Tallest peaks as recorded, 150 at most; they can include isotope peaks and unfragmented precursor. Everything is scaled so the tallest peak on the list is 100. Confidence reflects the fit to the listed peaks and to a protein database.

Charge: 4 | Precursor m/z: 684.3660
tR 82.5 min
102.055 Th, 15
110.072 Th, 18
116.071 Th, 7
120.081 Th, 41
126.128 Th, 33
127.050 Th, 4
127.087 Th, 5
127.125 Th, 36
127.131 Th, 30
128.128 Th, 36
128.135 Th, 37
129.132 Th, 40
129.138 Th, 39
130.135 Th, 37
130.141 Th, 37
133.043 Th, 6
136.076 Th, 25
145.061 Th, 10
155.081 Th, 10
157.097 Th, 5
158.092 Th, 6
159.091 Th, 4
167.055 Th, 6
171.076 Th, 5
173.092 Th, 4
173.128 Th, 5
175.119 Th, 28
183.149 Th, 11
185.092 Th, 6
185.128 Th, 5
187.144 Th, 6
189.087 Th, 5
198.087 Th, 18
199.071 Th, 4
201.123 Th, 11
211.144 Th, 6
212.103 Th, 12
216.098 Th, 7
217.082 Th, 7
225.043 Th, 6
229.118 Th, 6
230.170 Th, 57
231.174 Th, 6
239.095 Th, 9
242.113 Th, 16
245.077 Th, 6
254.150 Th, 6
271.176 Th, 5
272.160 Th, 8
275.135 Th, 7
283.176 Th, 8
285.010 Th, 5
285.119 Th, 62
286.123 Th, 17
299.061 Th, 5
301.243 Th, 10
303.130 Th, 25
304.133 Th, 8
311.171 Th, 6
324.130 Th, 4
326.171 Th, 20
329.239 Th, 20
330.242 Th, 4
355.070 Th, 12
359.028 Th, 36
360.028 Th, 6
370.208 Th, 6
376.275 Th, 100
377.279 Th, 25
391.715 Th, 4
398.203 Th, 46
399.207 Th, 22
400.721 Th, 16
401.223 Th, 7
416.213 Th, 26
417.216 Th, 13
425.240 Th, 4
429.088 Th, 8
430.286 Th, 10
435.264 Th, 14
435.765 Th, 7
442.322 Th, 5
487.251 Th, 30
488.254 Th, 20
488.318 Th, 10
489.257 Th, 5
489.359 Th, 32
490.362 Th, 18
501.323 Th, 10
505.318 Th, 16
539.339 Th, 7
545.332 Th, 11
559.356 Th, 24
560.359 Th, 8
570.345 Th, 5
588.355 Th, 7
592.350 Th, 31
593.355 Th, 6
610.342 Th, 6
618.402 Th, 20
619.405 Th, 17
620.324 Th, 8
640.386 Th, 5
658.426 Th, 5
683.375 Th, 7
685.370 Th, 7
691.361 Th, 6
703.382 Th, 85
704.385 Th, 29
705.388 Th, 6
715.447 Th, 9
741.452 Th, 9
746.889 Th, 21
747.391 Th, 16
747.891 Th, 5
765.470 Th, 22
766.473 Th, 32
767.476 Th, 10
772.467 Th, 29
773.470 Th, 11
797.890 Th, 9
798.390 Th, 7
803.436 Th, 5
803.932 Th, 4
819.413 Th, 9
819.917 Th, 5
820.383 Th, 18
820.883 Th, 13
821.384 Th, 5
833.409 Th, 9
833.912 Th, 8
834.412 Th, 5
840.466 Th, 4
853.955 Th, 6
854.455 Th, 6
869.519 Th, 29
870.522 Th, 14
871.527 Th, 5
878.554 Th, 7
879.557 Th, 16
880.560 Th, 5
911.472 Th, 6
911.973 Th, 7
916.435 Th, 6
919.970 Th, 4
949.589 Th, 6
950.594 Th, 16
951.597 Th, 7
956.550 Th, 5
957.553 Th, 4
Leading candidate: (tmt)-VTASDPLDTLGSEGALSPGGVASLLR and a sodium ion in place of a proton (+21.982 Da), position not fixed by the fragments [90%]
Explained peaks:
126.128 reporter
127.125 reporter
127.131 reporter
128.128 reporter
128.135 reporter
129.132 reporter
129.138 reporter
130.135 reporter
130.141 reporter
158.092 y1-17
175.119 y1
212.103 internal PGG
230.170 tag ion
231.174 tag ion iso1
242.113 internal SPG
254.150 internal TLG-18
271.176 y2-17
272.160 internal TLG
301.243 a1
311.171 internal PGGV
326.171 internal DPL
329.239 b1
330.242 b1 iso1
430.286 b2
435.264 y9^2
435.765 y9^2 iso1
488.318 y4
501.323 b3
559.356 y5
560.359 a4
570.345 b4-18
588.355 b4
658.426 y6
703.382 b5
704.385 b5 iso1
705.388 b5 iso2
715.447 y7
746.889 y16^2
747.391 y16^2 iso1
747.891 y16^2 iso2
772.467 y8
773.470 y8 iso1
803.436 y17^2
803.932 y17^2 iso1
853.955 y18^2
854.455 y18^2 iso1
869.519 y9
870.522 y9 iso1
871.527 y9 iso2
911.472 y19^2
911.973 y19^2 iso1
956.550 y10
957.553 y10 iso1

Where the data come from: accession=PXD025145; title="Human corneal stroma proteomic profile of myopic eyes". Species of origin: Homo sapiens. Cross-sectional case-control study comparing the corneal stroma proteome of eyes with low versus high myopia, using lenticules removed during small incision lenticule extraction surgery. Nine eyes per group were pooled into three mixtures per group, labelled with TMT and analysed together in one multiplex split into fractions; key proteins were validated by PRM. Experimental condition: run type: fraction series; material: corneal stroma tissue (surgical lenticule); clinical group: myopia; tmt channels: low myopia (3 pools) and high myopia (3 pools); fraction: fraction 8. The digestion used trypsin. Peptides were fragmented with HCD and the spectra were recorded on Q Exactive.